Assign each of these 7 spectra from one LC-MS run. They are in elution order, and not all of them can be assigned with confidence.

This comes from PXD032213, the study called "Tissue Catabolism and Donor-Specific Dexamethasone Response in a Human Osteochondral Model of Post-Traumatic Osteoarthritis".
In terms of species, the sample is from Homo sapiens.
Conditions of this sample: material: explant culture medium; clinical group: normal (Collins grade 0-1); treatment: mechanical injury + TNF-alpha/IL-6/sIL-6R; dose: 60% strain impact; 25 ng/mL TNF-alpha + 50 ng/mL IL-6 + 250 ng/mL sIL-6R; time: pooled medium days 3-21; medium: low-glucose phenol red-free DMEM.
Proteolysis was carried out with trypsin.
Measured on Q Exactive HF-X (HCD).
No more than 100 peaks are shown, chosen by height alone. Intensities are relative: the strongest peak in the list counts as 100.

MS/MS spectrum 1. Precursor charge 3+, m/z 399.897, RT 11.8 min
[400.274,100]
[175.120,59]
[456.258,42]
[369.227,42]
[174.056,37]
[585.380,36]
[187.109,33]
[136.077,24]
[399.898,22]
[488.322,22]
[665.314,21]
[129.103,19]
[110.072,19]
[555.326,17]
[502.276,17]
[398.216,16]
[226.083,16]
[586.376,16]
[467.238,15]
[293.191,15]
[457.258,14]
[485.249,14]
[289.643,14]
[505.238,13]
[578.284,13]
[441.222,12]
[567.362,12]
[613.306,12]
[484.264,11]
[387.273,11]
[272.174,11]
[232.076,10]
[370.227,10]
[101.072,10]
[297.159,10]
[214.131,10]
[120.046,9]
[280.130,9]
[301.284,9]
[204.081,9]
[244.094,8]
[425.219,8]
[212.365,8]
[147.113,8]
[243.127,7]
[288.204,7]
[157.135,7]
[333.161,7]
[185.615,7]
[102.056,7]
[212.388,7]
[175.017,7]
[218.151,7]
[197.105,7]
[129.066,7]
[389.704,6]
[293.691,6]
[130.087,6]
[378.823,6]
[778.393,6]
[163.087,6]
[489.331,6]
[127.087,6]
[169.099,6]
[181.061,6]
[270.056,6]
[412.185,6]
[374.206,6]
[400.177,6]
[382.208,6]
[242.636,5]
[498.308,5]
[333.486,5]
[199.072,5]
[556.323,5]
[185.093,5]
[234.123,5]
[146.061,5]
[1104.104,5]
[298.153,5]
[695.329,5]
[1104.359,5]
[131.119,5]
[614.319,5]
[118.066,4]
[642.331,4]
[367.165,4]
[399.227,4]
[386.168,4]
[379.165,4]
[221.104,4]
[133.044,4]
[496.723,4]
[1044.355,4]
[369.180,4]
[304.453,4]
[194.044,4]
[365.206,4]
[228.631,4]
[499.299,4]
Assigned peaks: 175.12: y1, 288.20: y2, 387.27: y3, 488.32: y4, 585.38: y5, 293.19: y5^2, 214.13: b2, 398.22: b4, 485.25: b5, 243.13: b5^2, 613.31: b6, 567.36: y5-H2O, 484.26: y9-NH3^2, 197.11: b2-NH3, 467.24: b5-H2O, 234.12: b5-H2O^2, 298.15: b6-H2O^2, 399.90: p^3, 101.07: imm Q, 293.69: y5^2 iso1
Top hit: GRP(ox)ASQPTVIR (moderate, 75%); else another sequence or form (very low, 25%)
Precursor neutral mass: 1196.669 Da

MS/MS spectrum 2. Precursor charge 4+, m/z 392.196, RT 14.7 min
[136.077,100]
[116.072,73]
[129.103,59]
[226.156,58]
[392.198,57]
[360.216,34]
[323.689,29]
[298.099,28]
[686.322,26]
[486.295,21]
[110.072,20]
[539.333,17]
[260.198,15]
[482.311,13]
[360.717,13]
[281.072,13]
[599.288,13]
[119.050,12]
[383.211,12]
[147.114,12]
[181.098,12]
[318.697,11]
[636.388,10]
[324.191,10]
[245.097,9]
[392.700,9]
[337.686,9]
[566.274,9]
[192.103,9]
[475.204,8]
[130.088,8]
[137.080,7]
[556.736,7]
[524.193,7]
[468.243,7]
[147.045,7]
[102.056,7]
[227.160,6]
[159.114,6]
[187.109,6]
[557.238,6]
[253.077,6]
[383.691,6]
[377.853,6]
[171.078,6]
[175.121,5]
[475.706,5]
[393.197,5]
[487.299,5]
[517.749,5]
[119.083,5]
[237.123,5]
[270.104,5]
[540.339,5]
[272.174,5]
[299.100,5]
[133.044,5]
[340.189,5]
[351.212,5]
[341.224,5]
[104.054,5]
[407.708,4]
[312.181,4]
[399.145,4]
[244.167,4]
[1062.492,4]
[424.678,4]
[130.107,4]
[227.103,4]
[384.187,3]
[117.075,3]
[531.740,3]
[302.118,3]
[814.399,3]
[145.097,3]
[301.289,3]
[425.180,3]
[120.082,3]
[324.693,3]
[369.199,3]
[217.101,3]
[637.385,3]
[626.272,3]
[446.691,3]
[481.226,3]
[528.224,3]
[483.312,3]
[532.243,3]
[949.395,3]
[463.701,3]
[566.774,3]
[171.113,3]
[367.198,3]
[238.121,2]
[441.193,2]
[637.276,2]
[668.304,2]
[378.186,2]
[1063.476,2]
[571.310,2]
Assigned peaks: 116.07: y1, 244.17: y2, 341.22: y3, 171.11: y3^2, 571.31: y10^2, 468.24: y12^3, 463.70: b7^2, 528.22: b8^2, 556.74: b9^2, 226.16: y2-H2O, 312.18: y6-NH3^2, 237.12: a2, 392.20: p^4, 399.15: internal TC(cam)H, 102.06: imm E, 110.07: imm H, 133.04: imm C(cam), 136.08: imm Y, 117.08: y1 iso1, 137.08: imm Y iso1, 227.16: y2-H2O iso1, 557.24: b9^2 iso1
Top hit: YTC(cam)HVQHEGLPKP (very high, 99%)
Chemical formula: C69H104N20O20S
Calculated mass: 1564.7456 Da
Bonds covered: 8 of 12
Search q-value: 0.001
Precursor neutral mass: 1564.755 Da

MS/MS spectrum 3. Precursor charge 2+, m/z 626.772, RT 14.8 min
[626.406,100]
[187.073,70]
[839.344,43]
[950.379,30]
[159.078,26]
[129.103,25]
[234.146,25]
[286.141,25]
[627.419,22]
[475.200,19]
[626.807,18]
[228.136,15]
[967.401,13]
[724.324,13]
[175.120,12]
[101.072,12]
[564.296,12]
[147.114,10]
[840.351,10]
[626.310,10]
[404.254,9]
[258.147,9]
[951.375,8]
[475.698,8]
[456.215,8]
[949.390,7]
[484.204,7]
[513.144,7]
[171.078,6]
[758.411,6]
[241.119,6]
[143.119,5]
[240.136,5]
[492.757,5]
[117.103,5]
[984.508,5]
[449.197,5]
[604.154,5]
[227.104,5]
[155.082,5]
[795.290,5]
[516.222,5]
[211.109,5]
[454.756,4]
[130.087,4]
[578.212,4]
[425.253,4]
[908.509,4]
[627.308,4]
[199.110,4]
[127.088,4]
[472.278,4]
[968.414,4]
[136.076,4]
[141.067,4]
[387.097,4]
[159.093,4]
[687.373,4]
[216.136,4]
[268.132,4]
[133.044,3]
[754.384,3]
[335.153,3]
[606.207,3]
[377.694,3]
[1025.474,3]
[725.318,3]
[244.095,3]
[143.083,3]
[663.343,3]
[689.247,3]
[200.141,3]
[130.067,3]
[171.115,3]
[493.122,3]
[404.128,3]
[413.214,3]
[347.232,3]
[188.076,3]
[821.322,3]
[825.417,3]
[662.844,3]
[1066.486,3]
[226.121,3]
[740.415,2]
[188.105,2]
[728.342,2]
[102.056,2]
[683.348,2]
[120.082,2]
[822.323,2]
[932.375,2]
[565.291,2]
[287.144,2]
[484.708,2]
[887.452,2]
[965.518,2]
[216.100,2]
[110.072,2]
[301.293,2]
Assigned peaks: 147.11: y1, 234.15: y2, 347.23: y3, 404.25: y4, 724.32: y6, 839.34: y7, 967.40: y8, 484.20: y8^2, 187.07: b2, 286.14: b3, 129.10: y1-H2O, 130.09: y1-NH3, 216.14: y2-H2O, 949.39: y8-H2O, 950.38: y8-NH3, 475.20: y8-H2O^2, 268.13: b3-H2O, 159.08: a2, 258.15: a3, 143.12: internal AV-CO, 171.12: internal AV, 200.14: internal VQ-CO, 216.10: internal QN(deam)-CO, 228.14: internal VQ, 244.10: internal QN(deam), 404.13: internal QN(deam)C(cam), 493.12: internal N(deam)C(cam)C(cam)G, 101.07: imm Q, 133.04: imm C(cam), 188.08: b2 iso1, 287.14: b3 iso1, 475.70: y8-H2O^2 iso1, 484.71: y8^2 iso1, 840.35: y7 iso1, 951.38: y8-NH3 iso1
Top hit: DAVQN(deam)C(cam)C(cam)GISK (very high, 99%)
Chemical formula: C48H81N15O20S2
Calculated mass: 1251.5224 Da
Bonds covered: 8 of 10
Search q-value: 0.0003
Precursor neutral mass: 1251.529 Da

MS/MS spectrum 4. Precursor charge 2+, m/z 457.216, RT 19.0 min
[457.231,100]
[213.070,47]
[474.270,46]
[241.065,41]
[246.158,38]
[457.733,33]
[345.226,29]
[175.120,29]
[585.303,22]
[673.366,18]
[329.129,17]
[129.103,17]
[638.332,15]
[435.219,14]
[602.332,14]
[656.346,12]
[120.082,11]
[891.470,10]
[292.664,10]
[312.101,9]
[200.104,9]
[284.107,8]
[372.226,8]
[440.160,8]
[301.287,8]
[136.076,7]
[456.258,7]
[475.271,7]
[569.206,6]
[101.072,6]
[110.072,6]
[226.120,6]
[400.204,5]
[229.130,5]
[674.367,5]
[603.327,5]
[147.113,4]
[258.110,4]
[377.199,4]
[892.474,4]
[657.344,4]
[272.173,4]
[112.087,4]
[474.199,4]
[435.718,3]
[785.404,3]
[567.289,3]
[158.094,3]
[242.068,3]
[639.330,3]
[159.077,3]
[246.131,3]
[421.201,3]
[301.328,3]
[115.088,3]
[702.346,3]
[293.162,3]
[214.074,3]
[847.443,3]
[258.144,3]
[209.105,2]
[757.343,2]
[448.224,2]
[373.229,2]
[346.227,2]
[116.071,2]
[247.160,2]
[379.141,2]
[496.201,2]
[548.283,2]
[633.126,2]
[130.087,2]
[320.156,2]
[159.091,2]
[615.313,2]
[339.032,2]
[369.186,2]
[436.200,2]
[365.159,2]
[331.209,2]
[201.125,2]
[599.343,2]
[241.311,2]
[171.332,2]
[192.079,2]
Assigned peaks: 175.12: y1, 246.16: y2, 345.23: y3, 474.27: y4, 602.33: y5, 673.37: y6, 241.07: b2, 312.10: b3, 440.16: b4, 569.21: b5, 158.09: y1-NH3, 229.13: y2-NH3, 456.26: y4-H2O, 585.30: y5-NH3, 292.66: y5-H2O^2, 656.35: y6-NH3, 377.20: y7-NH3^2, 213.07: a2, 284.11: a3, 200.10: internal AQ, 258.11: internal QE, 101.07: imm Q, 112.09: imm R-NH3, 214.07: a2 iso1, 242.07: b2 iso1, 247.16: y2 iso1, 293.16: y5-H2O^2 iso1, 346.23: y3 iso1, 475.27: y4 iso1, 657.34: y6-NH3 iso1, 674.37: y6 iso1
Top hit: C(pyrocam)PAQEVAR (moderate, 75%); else another sequence or form (very low, 25%)
Precursor neutral mass: 912.417 Da

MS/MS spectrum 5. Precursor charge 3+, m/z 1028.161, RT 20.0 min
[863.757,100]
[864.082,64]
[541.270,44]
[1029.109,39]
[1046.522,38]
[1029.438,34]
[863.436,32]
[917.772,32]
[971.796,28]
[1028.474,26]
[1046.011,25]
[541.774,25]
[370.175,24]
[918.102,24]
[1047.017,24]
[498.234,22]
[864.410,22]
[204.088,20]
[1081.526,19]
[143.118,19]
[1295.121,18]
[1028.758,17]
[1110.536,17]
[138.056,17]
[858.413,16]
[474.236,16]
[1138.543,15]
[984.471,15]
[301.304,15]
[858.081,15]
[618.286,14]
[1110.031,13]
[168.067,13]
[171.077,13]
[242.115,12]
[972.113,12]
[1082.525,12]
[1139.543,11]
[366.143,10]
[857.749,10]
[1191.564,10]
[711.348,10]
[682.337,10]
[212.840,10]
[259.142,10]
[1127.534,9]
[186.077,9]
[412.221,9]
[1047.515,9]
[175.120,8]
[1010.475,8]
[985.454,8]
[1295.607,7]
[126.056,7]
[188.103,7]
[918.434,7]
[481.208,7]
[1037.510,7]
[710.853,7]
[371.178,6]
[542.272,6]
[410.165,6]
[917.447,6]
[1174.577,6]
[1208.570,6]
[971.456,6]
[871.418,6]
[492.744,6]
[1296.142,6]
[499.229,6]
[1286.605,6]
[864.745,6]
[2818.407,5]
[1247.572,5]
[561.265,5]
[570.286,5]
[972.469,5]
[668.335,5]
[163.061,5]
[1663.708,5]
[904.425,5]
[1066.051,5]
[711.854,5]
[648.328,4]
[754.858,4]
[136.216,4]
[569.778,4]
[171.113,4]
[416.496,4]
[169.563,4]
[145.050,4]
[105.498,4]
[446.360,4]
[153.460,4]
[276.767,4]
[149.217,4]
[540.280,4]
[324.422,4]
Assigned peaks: 175.12: y1, 863.44: y15^2, 984.47: y17^2, 1081.53: y19^2, 1247.57: b22-H2O^2
Top hit: KPGM(ox)YRGN(deam)GHQNHYPPPVPFGYPNQGR (very low, 20%); else LGEPDSAGAGEPPATPAGLGSGGDRVC(cam)FNLGR (very low, 5%); else SVQPSNHGIYLPSDTQEHAGSGRASSM(ox)PR (very low, 5%); else another sequence or form (moderate, 70%)
Precursor neutral mass: 3081.461 Da

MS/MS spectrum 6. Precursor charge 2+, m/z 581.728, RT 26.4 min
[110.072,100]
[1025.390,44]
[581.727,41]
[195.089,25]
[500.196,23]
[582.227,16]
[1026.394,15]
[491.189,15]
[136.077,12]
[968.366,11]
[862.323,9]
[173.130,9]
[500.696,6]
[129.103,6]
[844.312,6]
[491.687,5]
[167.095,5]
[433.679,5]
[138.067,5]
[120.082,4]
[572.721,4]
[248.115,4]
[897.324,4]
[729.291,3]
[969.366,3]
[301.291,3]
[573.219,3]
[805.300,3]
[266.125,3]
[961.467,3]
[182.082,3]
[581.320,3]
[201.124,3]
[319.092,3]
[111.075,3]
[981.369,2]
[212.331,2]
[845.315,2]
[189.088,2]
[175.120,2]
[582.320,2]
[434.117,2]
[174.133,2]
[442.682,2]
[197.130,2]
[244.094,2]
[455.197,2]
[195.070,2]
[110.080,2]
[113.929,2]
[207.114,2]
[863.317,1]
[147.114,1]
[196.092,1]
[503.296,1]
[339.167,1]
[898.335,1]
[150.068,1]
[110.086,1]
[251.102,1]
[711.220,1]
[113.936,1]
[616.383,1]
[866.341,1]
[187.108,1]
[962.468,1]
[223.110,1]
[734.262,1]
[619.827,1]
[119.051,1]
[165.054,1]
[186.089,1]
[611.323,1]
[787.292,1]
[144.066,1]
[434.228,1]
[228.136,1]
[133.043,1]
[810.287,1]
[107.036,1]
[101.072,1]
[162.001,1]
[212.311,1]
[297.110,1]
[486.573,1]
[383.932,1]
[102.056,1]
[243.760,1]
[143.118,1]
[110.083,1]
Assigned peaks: 182.08: y1, 297.11: y2, 434.12: y3, 711.22: y5, 810.29: y6, 897.32: y7, 968.37: y8, 1025.39: y9, 195.09: b2, 266.13: b3, 866.34: b8, 433.68: b8^2, 981.37: b9, 491.19: b9^2, 248.12: b3-H2O, 167.10: a2, 572.72: p-H2O^2, 581.73: p^2, 187.11: internal SV, 110.07: imm H, 136.08: imm Y, 196.09: b2 iso1, 491.69: b9^2 iso1, 573.22: p-H2O^2 iso1, 582.23: p^2 iso1, 898.34: y7 iso1, 969.37: y8 iso1, 1026.39: y9 iso1
Top hit: HGASVNYDDY and a sodium ion in place of a proton (+21.982 Da), position not fixed by the fragments (high, 90%)
Precursor neutral mass: 1161.441 Da

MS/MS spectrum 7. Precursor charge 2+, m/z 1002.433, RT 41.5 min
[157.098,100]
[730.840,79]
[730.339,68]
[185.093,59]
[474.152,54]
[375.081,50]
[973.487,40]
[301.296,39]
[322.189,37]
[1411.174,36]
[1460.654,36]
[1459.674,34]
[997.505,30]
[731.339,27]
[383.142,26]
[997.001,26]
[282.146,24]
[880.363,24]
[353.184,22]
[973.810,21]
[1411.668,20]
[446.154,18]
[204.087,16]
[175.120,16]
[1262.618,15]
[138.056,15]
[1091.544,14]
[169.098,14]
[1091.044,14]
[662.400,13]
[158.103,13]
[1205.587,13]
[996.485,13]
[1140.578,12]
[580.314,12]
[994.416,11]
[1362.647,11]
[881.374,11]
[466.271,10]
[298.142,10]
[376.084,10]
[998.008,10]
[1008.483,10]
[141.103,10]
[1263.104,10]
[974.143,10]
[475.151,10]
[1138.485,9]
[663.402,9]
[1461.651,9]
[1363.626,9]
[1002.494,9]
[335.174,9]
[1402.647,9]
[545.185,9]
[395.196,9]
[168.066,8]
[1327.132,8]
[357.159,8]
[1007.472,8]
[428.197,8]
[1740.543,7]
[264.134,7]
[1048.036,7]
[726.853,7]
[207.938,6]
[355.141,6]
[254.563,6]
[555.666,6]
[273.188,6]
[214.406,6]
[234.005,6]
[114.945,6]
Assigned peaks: 175.12: y1, 322.19: y2, 880.36: y7, 994.42: y8, 1459.67: y13, 730.34: y13^2, 375.08: b3, 474.15: b4, 545.19: b5, 446.15: a4, 264.13: internal PPS-H2O, 282.15: internal PPS, 353.18: internal APPS, 428.20: internal C(cam)VAP, 466.27: internal PPSAL, 580.31: internal PPSALN, 376.08: b3 iso1, 475.15: b4 iso1, 730.84: y13^2 iso1, 731.34: y13^2 iso2, 881.37: y7 iso1
Top hit: C(pyrocam)AC(cam)VAPPSALNPC(cam)EGDFR (low, 40%); else another sequence or form (low, 60%)
Precursor neutral mass: 2002.851 Da